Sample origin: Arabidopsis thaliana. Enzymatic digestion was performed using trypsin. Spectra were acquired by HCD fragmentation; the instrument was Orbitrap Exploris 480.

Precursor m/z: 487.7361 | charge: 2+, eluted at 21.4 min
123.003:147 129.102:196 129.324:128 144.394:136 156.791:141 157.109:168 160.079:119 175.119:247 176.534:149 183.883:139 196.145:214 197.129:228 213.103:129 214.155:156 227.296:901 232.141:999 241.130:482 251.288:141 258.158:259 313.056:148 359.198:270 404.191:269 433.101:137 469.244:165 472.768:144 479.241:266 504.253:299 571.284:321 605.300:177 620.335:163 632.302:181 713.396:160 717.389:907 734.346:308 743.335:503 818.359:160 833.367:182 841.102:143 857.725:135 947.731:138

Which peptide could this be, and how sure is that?
RADLDGDGR
Probability: 0.99

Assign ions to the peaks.
157.109 = y(1)-H2O | 175.119 = y(1) | 232.141 = y(2) | 404.191 = y(4) | 571.284 = b(5) | 632.302 = y(6) | 743.335 = b(7) | 818.359 = y(8)

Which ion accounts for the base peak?
That's y(2) at m/z 232.141, in other words the last 2 residues (GR), charge 1+.